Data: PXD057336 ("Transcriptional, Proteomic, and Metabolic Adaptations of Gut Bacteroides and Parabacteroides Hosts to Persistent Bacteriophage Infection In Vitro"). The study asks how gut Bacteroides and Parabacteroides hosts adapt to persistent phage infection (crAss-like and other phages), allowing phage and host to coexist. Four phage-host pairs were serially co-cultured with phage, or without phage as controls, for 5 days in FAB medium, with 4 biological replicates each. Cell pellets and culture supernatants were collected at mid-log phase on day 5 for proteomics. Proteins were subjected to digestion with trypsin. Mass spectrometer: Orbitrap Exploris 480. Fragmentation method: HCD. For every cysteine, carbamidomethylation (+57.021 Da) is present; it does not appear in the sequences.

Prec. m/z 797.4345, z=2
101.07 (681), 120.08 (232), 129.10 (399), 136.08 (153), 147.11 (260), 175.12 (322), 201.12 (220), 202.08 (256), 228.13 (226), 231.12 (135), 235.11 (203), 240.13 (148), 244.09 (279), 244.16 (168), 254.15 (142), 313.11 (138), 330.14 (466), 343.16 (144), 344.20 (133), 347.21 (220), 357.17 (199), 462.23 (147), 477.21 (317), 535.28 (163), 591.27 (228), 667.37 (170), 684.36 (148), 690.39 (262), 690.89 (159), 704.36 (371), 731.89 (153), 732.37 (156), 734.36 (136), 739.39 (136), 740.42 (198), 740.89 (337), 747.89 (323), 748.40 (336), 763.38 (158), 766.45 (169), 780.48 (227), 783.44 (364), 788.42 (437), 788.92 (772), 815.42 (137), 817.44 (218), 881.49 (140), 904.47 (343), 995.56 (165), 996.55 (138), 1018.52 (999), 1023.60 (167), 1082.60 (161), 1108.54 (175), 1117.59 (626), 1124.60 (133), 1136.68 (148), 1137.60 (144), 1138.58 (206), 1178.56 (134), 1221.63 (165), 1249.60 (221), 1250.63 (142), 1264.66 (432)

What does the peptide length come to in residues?
Residue count: 13.

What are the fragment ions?
147.11 (y1); 1124.60 (y9); 740.42 (y12^2); 244.09 (b2); 357.17 (b3); 684.36 (b6); 1178.56 (b10); 129.10 (y1-H2O); 667.37 (y11-NH3^2); 731.89 (y12-NH3^2); 788.42 (precursor-H2O^2); 788.92 (precursor-NH3^2); 120.08 (imm. F)

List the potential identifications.
1. NELIVDM[+15.9949]VTFLRK (very high, 98%)
Likely interfering peptide: SNQFVNSLLEDTAR (2+), giving 175.12 (y1); 202.08 (b2); 330.14 (b3); 347.21 (y3); 462.23 (y4); 477.21 (b4); 591.27 (y5); 704.36 (y6); 817.44 (y7); 904.47 (y8); 1018.52 (y9); 1117.59 (y10); 1264.66 (y11)